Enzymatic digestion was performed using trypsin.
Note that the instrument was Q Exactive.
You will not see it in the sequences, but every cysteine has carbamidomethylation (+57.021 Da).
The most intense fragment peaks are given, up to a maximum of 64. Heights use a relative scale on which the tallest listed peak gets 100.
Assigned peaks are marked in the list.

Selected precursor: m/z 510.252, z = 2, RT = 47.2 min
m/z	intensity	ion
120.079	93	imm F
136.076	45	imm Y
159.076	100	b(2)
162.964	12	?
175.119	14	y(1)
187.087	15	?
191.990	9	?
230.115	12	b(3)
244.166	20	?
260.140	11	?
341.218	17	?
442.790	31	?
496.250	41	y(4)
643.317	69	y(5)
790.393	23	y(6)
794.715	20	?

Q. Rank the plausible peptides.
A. TGAFFSAYR (confidence 99%)